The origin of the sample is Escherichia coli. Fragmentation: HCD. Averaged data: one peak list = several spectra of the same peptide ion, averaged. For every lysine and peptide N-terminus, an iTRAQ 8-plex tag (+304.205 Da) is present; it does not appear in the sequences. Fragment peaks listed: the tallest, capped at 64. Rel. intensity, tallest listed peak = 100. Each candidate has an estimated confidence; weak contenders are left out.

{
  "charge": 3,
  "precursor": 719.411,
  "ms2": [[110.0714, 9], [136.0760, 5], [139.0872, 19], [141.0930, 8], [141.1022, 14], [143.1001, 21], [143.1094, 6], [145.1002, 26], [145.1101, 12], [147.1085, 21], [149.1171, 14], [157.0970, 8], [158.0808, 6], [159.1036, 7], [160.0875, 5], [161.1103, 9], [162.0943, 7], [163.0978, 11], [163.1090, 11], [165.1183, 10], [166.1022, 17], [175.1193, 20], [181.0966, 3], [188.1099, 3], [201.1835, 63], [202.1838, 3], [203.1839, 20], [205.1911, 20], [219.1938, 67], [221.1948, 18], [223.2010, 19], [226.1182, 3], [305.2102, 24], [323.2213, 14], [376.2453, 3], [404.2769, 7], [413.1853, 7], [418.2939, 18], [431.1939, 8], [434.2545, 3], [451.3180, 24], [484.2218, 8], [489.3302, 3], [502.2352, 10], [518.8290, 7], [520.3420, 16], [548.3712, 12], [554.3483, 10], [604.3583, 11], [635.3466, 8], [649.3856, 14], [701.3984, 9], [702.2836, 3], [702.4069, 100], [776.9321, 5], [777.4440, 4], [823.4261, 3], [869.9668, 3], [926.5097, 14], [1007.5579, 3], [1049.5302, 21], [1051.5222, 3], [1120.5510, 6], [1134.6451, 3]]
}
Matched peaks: y1 +R at 175.1193 | y5 at 635.3466 | y7 +ST at 823.4261 | y9 +PE at 1049.5302 | y10 +A at 1120.5510 | y11²⁺ +K at 776.9321 | y13²⁺ +AD at 869.9668 | b1 +L at 418.2939 | b2 +A at 489.3302 | b3 +D at 604.3583 | b4²⁺ +K at 518.8290 | b5²⁺ +A at 554.3483 | b8-NH3²⁺ at 702.4069 | imm Y at 136.0760 | tag ion at 305.2102 | y11²⁺+i at 777.4440
Rank 1: LADKAPESTPTVYR (near certain)
Modified residues: only the fixed ones; Theoretical neutral mass: 2155.2098 Da; Share of listed intensity explained: 28%; Organism: Escherichia coli